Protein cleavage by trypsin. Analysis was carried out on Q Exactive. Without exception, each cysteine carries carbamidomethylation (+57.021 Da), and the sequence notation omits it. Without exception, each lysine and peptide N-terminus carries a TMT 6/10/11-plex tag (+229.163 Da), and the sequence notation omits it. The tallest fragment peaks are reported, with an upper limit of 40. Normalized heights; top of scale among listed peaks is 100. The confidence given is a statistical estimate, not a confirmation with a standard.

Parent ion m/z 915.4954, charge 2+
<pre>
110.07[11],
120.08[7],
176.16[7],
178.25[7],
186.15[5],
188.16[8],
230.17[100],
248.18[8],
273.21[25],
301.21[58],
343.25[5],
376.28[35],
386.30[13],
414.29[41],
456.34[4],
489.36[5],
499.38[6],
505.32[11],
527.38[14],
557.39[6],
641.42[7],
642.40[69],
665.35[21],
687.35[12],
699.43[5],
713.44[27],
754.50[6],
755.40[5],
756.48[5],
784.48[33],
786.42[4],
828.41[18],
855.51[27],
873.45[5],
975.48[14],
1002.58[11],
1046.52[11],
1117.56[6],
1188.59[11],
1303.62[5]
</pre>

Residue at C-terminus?
Residue: lysine (K).

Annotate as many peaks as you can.
mz,ion
120.08,F immonium
230.17,whole tag
273.21,a1
301.21,b1
376.28,y1
386.30,a2
414.29,b2
499.38,a3
505.32,y2
527.38,b3
642.40,b4
665.35,y3
713.44,b5
756.48,a6
784.48,b6
828.41,y4
855.51,b7
975.48,y5
1002.58,b8
1046.52,y6
1117.56,y7
1188.59,y8
1303.62,y9

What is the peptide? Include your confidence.
ALLDAAAFYCEK
ID confidence: confident

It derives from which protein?
Formimidoyltransferase-cyclodeaminase (FTCD, O95954), residues 277 to 288.